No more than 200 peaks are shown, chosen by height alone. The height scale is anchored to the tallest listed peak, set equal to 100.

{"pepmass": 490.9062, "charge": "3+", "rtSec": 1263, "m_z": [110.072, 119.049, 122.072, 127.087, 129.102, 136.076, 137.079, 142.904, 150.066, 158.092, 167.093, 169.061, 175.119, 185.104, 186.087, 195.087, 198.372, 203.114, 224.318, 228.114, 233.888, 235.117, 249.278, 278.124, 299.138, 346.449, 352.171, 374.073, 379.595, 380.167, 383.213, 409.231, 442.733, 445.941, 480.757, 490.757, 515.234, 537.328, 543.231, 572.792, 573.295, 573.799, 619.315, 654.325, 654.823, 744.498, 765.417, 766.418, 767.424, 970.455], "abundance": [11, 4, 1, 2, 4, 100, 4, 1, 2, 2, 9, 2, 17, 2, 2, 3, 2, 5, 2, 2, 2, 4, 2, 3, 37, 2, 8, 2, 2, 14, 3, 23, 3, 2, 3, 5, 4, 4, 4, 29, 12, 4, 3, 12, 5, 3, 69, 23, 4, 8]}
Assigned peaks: y1 175.119, y3 409.231, y4 537.328, y6 765.417, y6++ 383.213, y10++ 572.792, y11++ 654.325, y1-NH3 158.092, a2 299.138, internal GH-CO 167.093, internal GQ 186.087, internal GH 195.087, internal HP 235.117, internal GQGH 380.167, imm H 110.072, imm Y 136.076, imm Y isotope 137.079, y10++ isotope 573.295, y10++ 2nd isotope 573.799, y11++ isotope 654.823, y6 isotope 766.418, y6 2nd isotope 767.424
Peptide matches: {"YYGQGHPMKPHR": "99%"}
Error: -1.3 ppm | Bond coverage: 6 of 11 | Neutral mass: 1469.697 Da

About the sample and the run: Taxon: Homo sapiens. Fragmentation mode: HCD.